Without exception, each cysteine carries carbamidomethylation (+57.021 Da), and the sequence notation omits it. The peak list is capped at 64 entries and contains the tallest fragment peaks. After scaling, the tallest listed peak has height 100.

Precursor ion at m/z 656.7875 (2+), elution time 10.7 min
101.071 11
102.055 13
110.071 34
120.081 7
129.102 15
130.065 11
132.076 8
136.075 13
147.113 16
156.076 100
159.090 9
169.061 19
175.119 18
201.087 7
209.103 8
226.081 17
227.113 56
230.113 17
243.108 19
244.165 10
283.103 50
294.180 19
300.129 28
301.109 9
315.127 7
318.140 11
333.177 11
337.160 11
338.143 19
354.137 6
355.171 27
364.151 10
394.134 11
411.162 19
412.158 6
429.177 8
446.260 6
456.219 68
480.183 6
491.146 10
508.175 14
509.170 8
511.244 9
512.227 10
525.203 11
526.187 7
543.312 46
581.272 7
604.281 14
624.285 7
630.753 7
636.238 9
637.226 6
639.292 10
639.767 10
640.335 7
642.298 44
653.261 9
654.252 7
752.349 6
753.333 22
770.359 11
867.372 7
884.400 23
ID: EGNQNQWTQAH (99%)
Molecular formula: C54H77N19O20
Theoretical neutral mass: 1311.5592 Da
Protein's organism: Arabidopsis thaliana
Precursor neutral mass: 1311.560 Da
Peptide ends: one end was not made by the enzyme
Residues the ladder does not order: E1-Q4
Matched peaks: y1 (156.076), y2 (227.113), y3 (355.171), y4 (456.219), y5 (642.298), y6 (770.359), y7 (884.400), y2-H2O (209.103), y3-H2O (337.160), y3-NH3 (338.143), y5-H2O (624.285), y6-H2O (752.349), y6-NH3 (753.333), y7-NH3 (867.372), b2-H2O (169.061), b3-H2O (283.103), b4-H2O (411.162), b5-H2O (525.203), b5-NH3 (526.187), b6-H2O (653.261), b6-NH3 (654.252), a1 (102.055), TQ internal (230.113), NQ internal (243.108), GNQ internal (300.129), imm. Q (101.071), imm. H (110.071), imm. W (159.090)

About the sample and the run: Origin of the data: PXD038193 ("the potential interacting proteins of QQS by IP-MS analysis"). The sample was obtained from Arabidopsis thaliana. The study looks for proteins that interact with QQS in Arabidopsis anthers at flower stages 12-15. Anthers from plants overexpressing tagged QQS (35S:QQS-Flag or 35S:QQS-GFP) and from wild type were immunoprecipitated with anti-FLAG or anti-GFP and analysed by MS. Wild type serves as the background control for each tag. The sample: material: anthers; time: flower stage 12-15; genotype: QQS overexpression (35S:QQS-Flag); extract: anti-FLAG immunoprecipitation. Proteins were subjected to digestion with trypsin. Setup: LTQ, HCD.